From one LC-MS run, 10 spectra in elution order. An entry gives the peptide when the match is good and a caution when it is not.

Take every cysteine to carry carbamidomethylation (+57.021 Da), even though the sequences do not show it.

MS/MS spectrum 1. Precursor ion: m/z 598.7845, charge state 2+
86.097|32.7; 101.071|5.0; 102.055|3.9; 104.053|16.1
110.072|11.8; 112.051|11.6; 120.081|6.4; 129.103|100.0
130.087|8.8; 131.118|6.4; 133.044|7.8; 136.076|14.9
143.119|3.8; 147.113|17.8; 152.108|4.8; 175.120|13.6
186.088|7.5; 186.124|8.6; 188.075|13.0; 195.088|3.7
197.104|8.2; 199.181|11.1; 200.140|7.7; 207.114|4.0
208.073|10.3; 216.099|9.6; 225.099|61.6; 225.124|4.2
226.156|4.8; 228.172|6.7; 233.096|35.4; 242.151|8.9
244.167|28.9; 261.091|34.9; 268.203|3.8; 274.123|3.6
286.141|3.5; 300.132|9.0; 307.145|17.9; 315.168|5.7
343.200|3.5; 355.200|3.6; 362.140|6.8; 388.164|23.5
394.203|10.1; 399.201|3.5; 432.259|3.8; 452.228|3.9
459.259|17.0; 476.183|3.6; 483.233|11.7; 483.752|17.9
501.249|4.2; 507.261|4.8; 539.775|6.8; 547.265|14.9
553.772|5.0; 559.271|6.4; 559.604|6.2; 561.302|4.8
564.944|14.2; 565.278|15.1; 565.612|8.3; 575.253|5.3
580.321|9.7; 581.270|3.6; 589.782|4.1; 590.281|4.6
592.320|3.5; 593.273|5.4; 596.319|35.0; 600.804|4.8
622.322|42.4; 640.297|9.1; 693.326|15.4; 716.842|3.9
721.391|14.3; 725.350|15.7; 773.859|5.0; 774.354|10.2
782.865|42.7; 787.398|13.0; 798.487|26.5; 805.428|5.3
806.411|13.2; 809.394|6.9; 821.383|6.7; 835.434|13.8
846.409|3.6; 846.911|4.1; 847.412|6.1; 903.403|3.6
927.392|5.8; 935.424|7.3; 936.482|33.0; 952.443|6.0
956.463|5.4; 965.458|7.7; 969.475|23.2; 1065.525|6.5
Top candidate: SHYLGESICK selected as M+3
Estimated probability: 0.90
Ions assigned:
  86.097 imm L/I
  102.055 imm E
  110.072 imm H
  129.103 y1-H2O
  130.087 y1-NH3
  133.044 imm C(cam)
  136.076 imm Y
  147.113 y1
  197.104 a2
  225.099 b2
  307.145 y2
  388.164 b3
  483.233 b4-H2O
  501.249 b4
  507.261 y4
  553.772 y9++
  693.326 y6
  806.411 y7
  952.443 y8-NH3
  969.475 y8

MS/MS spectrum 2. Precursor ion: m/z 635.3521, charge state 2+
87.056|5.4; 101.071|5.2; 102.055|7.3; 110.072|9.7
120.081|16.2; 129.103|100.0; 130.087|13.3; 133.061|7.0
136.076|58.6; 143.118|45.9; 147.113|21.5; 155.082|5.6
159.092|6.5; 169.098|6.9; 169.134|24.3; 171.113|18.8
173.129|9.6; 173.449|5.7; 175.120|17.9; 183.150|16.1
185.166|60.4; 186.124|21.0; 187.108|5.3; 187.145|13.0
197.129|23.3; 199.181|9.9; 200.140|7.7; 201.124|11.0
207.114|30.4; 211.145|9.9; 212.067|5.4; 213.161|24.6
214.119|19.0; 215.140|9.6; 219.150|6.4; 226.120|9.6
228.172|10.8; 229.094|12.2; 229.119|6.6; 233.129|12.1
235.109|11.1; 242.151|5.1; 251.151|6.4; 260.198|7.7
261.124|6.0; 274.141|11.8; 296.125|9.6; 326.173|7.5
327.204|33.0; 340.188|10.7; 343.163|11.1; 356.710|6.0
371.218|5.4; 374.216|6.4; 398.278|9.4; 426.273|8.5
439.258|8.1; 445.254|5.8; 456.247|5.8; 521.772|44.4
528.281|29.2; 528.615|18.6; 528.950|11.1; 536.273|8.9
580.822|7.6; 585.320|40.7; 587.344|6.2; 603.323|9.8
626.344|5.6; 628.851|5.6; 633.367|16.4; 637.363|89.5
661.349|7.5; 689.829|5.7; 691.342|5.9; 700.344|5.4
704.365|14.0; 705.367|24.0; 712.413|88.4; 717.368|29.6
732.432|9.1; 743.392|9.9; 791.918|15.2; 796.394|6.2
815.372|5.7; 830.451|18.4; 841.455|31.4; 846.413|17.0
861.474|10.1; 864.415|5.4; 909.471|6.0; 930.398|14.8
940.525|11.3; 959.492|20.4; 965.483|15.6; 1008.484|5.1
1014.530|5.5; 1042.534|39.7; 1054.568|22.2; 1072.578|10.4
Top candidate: VPLELNSAGVNR selected as M+1
Estimated probability: 0.99
Ions assigned:
  87.056 imm N
  102.055 imm E
  169.134 a2
  175.120 y1
  197.129 b2
  439.258 b4
  445.254 y4
  528.281 y10-NH3++
  585.320 y11++
  603.323 y6
  626.344 precursor-NH3++
  700.344 y7-NH3
  717.368 y7
  830.451 y8
  959.492 y9
  1054.568 y10-H2O
  1072.578 y10

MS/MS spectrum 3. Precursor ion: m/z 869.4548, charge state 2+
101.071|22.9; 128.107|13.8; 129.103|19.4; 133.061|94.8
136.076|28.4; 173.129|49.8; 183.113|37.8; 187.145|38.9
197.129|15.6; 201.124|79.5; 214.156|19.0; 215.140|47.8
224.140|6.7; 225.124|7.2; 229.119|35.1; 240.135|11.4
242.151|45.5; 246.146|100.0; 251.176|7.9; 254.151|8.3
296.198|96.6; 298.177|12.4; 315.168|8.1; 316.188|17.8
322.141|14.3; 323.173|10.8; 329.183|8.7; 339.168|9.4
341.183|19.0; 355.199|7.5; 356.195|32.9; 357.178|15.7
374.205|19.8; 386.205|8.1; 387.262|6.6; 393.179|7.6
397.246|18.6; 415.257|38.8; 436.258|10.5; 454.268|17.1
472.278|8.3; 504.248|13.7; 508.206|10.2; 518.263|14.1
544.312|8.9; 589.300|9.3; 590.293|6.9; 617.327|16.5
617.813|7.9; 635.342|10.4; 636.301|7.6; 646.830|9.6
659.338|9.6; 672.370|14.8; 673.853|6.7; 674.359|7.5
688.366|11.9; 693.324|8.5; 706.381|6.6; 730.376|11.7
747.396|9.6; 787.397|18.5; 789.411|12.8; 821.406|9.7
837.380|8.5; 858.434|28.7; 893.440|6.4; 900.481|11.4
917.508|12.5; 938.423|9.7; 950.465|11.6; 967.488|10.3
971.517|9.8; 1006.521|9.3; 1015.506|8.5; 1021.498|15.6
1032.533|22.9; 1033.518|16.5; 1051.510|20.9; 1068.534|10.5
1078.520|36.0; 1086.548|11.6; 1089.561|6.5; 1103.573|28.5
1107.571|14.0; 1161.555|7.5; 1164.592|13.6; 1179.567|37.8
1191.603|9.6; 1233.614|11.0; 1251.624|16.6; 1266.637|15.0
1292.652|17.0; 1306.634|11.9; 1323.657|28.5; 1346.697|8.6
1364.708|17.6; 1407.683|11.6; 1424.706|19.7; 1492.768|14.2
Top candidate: VTITGYADKGTGSLQLN
Estimated probability: 0.99
Ions assigned:
  101.071 imm Q
  133.061 y1
  136.076 imm Y
  173.129 a2
  183.113 b2-H2O
  187.145 TI-CO internal
  197.129 TI-H2O internal
  201.124 b2
  214.156 LQ-CO internal
  215.140 TI internal
  229.119 y2-NH3
  242.151 LQ internal
  246.146 y2
  296.198 b3-H2O
  298.177 TIT-H2O internal
  315.168 ADK internal
  316.188 TIT internal
  322.141 TGY internal
  329.183 SLQ internal
  356.195 y3-H2O
  357.178 y3-NH3
  374.205 y3
  386.205 GSLQ internal
  387.262 a4
  393.179 TGYA internal
  397.246 b4-H2O
  415.257 b4
  454.268 b5-H2O
  472.278 b5
  617.327 b6-H2O
  635.342 b6
  673.853 b14-H2O++
  674.359 b14-H2O++ iso1
  688.366 b7-H2O
  706.381 b7
  789.411 y8
  821.406 b8
  900.481 y9-NH3
  917.508 y9
  1006.521 b10
  1015.506 y10-NH3
  1032.533 y10
  1086.548 y11-NH3
  1089.561 b11-H2O
  1103.573 y11
  1107.571 b11
  1164.592 b12
  1233.614 b13-H2O
  1251.624 b13
  1266.637 y12
  1306.634 y13-NH3
  1323.657 y13
  1346.697 b14-H2O
  1364.708 b14
  1407.683 y14-NH3
  1424.706 y14
  1492.768 b15

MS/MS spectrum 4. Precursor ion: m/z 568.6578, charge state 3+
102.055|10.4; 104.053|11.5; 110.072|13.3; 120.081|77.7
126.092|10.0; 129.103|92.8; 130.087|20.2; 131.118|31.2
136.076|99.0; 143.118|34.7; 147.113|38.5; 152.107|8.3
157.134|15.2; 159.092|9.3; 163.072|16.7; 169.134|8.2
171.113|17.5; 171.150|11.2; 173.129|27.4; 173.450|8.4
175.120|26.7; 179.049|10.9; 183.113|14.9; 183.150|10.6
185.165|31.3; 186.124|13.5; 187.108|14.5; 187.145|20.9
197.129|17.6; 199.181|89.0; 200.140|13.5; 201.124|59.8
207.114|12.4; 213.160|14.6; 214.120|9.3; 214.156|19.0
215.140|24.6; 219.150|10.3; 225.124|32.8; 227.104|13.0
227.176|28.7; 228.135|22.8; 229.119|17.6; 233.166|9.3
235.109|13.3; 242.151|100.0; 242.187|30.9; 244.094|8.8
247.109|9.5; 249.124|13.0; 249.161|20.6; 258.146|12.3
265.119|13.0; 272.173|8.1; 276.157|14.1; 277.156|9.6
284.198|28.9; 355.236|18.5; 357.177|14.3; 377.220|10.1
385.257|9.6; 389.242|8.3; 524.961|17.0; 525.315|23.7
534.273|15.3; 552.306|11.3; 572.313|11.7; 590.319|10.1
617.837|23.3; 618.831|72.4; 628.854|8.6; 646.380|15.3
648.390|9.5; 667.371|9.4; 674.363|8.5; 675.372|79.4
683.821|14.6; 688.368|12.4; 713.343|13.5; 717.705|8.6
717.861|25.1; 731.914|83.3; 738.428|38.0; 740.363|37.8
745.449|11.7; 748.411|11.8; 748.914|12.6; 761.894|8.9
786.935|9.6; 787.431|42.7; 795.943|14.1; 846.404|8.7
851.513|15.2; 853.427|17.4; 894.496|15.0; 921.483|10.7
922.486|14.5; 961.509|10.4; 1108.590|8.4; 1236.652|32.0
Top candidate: none found

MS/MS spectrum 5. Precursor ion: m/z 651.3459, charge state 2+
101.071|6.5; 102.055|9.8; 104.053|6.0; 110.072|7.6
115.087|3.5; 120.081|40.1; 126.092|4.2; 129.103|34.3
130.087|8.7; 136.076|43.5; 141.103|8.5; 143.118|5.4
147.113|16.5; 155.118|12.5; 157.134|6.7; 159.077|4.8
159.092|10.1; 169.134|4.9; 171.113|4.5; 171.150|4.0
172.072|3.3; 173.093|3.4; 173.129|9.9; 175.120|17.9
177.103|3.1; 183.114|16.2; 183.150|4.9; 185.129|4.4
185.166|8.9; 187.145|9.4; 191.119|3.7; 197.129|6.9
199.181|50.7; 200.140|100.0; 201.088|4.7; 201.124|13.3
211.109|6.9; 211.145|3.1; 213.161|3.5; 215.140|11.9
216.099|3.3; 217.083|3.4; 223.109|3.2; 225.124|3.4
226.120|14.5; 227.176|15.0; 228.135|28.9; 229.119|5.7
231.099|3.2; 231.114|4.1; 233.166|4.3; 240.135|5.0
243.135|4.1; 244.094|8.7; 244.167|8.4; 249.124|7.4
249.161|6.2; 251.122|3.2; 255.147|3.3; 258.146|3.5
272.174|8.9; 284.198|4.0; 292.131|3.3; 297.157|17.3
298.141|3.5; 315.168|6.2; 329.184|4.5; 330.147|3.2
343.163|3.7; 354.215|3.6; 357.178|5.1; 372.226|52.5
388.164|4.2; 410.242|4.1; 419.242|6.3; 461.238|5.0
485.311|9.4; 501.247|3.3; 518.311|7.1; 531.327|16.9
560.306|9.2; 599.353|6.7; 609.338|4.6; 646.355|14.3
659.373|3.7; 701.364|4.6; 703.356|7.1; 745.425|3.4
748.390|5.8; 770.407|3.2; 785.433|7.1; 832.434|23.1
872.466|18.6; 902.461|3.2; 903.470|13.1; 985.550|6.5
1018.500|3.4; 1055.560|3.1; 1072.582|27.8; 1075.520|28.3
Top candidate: LLGN[Deamidated]AWDGTVVR
Estimated probability: 0.99
Ions assigned:
  159.092 imm W
  175.120 y1
  199.181 a2
  227.176 b2
  284.198 b3
  315.168 y6-NH3++
  531.327 y5
  646.355 y6
  832.434 y7
  903.470 y8
  1018.500 y9
  1075.520 y10

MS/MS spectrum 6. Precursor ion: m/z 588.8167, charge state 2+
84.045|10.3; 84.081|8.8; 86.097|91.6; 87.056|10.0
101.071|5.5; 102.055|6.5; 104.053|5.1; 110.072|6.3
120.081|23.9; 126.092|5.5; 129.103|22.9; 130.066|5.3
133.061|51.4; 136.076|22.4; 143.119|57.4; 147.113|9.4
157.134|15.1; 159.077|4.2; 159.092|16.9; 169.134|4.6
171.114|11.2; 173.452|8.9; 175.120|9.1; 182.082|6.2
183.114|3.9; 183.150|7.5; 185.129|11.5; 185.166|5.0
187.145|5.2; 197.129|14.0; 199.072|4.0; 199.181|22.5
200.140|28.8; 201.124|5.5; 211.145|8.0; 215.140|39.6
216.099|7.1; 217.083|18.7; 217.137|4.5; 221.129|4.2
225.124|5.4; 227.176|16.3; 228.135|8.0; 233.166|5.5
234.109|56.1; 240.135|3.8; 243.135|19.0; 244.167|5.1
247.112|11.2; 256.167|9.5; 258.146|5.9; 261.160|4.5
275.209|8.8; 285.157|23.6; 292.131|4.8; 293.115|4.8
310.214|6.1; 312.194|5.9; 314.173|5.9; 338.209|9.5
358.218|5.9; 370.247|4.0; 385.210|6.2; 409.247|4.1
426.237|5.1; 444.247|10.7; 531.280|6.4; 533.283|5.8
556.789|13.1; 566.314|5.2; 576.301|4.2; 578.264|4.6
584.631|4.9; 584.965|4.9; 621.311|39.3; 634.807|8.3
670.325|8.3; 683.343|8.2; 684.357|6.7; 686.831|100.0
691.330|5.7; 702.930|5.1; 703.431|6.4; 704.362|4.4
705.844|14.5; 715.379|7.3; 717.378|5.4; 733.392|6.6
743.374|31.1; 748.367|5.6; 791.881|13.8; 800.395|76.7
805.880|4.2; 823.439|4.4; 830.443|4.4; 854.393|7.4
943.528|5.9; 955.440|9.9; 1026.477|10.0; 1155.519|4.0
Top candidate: LLGSFQSPITN
Estimated probability: 0.99
Ions assigned:
  84.045 imm Q-NH3
  86.097 imm L/I
  87.056 imm N
  101.071 imm Q
  120.081 imm F
  133.061 y1
  199.181 a2
  216.099 y2-H2O
  217.083 y2-NH3
  227.176 b2
  234.109 y2
  240.135 LGS-H2O internal
  258.146 LGS internal
  292.131 GSF internal
  312.194 PIT internal
  426.237 y4-H2O
  444.247 y4
  531.280 y5
  715.379 b7-H2O
  733.392 b7
  830.443 b8
  943.528 b9

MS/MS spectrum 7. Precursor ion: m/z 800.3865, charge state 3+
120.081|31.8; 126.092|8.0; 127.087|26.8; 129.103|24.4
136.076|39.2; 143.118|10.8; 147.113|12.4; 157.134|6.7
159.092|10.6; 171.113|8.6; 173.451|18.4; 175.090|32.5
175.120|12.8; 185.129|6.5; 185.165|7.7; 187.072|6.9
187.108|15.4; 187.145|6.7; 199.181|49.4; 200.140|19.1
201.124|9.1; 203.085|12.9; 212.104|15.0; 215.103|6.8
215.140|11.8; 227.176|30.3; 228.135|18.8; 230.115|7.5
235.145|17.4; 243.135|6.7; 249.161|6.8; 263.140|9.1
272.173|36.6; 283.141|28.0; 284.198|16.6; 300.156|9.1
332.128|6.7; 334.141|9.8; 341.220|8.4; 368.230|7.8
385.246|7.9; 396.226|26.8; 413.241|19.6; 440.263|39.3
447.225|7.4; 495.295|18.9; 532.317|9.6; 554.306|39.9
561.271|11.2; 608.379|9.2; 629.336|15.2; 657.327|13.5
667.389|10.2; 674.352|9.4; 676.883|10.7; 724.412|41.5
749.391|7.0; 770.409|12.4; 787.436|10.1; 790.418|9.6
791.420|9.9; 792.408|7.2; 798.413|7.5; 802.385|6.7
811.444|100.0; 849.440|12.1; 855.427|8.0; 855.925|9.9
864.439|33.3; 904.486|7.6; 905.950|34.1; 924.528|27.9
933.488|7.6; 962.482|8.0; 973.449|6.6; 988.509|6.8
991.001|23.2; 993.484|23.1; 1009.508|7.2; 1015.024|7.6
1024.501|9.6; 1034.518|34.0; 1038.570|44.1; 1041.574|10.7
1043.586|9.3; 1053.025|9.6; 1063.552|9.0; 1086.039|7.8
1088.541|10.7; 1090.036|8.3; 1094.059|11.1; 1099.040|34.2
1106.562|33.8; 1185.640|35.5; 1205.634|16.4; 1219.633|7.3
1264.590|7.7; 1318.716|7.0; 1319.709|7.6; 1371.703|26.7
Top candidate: AMESGITEVVFDRN[Deamidated]GYLFHGR
Estimated probability: 0.80
Ions assigned:
  120.081 imm F
  136.076 imm Y
  175.090 a2
  175.120 y1
  203.085 b2
  332.128 b3
  849.440 y7
  855.427 y14++
  855.925 y14++ iso1
  905.950 y15++
  991.001 y17++
  1034.518 y18++
  1090.036 y19-H2O++
  1099.040 y19++

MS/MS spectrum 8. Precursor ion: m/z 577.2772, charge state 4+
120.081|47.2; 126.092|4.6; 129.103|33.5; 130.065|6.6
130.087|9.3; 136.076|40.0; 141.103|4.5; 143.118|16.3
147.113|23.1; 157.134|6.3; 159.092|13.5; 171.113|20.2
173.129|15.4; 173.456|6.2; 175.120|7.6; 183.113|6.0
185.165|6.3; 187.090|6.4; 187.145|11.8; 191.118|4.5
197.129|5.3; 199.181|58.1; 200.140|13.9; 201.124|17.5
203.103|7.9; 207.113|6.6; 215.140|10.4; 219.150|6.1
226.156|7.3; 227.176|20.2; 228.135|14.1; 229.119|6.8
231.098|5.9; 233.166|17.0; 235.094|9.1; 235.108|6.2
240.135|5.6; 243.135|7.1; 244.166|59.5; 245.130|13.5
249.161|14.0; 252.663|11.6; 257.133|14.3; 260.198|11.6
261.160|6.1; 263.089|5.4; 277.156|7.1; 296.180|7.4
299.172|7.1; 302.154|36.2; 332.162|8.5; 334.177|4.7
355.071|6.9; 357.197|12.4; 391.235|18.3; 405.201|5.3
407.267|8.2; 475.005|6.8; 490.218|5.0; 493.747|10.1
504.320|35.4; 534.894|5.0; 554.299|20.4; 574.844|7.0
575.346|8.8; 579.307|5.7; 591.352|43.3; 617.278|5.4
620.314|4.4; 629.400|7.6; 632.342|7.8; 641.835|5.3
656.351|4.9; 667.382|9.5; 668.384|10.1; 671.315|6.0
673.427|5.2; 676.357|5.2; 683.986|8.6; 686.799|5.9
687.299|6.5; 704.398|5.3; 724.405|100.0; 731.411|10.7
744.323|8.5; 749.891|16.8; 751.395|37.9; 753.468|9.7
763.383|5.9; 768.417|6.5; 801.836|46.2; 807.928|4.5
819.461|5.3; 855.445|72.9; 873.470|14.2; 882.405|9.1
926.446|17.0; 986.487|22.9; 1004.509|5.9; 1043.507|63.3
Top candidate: TEKEN[Deamidated]YEKYWDDISPFIK
Estimated probability: 0.85
Ions assigned:
  120.081 imm F
  129.103 y1-H2O
  130.087 y1-NH3
  136.076 imm Y
  147.113 y1
  159.092 imm W
  203.103 a2
  231.098 b2
  252.663 y4++
  260.198 y2
  296.180 y5++
  332.162 SPF internal
  407.267 y3
  504.320 y4
  534.894 b12+++
  591.352 y5
  744.323 b11++
  801.836 b12++
  819.461 y7

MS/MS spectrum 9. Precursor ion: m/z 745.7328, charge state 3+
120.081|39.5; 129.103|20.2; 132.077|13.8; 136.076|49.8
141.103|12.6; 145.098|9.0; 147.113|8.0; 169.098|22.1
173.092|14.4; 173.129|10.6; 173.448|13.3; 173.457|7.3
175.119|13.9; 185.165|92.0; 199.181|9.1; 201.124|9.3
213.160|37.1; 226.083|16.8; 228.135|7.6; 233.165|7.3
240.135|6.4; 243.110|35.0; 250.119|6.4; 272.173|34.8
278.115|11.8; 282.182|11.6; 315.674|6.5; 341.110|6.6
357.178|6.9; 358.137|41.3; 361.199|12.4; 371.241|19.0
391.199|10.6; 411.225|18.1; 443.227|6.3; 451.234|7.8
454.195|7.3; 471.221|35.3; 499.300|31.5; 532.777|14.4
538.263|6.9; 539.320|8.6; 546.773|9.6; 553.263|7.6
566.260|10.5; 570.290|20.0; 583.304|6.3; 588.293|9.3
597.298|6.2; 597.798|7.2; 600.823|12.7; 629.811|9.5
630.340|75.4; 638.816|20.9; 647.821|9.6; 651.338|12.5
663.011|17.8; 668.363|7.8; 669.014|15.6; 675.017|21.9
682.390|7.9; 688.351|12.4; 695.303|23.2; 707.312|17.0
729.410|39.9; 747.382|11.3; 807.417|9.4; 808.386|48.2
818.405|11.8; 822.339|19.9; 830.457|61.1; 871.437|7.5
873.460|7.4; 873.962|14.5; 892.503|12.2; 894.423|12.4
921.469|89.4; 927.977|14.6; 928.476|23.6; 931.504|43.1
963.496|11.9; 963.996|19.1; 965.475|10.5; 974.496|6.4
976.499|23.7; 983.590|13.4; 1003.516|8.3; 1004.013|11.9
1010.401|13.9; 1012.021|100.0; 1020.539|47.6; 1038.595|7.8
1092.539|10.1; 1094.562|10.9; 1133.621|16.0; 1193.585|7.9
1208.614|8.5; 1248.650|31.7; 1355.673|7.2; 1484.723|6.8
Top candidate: unassigned

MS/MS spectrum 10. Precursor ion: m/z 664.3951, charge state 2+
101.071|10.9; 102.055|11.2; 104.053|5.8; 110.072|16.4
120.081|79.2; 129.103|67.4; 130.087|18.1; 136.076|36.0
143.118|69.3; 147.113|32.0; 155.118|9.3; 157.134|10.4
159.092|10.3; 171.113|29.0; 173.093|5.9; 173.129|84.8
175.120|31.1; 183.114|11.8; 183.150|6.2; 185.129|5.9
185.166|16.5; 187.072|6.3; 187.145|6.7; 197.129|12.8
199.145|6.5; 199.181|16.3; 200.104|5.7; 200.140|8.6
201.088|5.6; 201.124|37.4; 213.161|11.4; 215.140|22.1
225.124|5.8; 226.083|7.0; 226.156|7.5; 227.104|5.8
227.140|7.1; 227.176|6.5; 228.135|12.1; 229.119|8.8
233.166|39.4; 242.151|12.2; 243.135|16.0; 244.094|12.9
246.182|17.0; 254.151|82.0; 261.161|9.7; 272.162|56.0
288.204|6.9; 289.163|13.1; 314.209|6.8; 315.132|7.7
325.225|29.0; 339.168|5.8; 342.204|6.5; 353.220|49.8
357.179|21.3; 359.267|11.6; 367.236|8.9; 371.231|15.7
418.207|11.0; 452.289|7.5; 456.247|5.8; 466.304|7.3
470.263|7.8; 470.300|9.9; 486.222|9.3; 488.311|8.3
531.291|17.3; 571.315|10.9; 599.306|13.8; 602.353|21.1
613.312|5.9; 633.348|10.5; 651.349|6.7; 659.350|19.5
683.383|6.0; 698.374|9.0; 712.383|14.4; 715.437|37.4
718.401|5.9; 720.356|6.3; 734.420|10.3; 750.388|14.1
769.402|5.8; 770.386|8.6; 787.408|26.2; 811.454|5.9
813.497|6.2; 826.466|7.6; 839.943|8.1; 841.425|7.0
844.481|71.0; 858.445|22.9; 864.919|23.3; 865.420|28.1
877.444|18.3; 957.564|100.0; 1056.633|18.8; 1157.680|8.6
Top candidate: none found

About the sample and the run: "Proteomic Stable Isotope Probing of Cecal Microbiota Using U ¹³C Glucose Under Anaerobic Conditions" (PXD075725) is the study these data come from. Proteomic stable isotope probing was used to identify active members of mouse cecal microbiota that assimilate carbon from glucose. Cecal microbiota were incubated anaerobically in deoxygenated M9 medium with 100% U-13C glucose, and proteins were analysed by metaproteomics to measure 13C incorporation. Experimental condition: organism: mouse cecal microbiota; treatment: 100% U-13C glucose labelling; medium: deoxygenated M9 medium with 0.3 g/L sodium thioglycolate; setting: anaerobic incubation. enzyme=trypsin. Instrument: Orbitrap Fusion Lumos (fragmentation by HCD).